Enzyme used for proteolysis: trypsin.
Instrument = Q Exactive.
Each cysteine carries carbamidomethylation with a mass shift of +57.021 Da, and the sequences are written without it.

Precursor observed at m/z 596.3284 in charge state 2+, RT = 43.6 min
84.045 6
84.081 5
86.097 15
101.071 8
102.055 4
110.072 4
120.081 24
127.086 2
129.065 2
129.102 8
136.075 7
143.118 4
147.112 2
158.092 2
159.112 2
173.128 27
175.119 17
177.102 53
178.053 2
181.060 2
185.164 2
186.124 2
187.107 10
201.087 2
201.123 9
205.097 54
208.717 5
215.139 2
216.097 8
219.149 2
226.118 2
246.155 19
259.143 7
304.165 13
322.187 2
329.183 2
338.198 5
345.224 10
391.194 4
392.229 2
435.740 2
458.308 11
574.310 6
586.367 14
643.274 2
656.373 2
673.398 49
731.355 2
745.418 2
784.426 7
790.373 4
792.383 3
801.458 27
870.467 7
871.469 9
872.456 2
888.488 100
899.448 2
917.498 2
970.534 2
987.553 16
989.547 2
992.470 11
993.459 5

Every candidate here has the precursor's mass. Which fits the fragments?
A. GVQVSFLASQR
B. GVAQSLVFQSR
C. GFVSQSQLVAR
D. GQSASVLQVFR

Answer: C (GFVSQSQLVAR). b and y ions matched in the spectrum: 1 for A, 1 for B, 12 for C and 3 for D.

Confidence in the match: near certain, 99%
Annotated peaks:
84.05,imm Q-NH3
86.10,imm L/I
101.07,imm Q
120.08,imm F
158.09,y1-NH3
159.11,internal VS-CO
175.12,y1
177.10,a2
187.11,internal VS
205.10,b2
216.10,internal SQ
246.16,y2
304.17,b3
329.18,internal SQL
345.22,y3
391.19,b4
392.23,y7-H2O^2
435.74,y8-H2O^2
458.31,y4
586.37,y5
656.37,y6-NH3
673.40,y6
784.43,y7-NH3
801.46,y7
871.47,y8-NH3
888.49,y8
970.53,y9-NH3
987.55,y9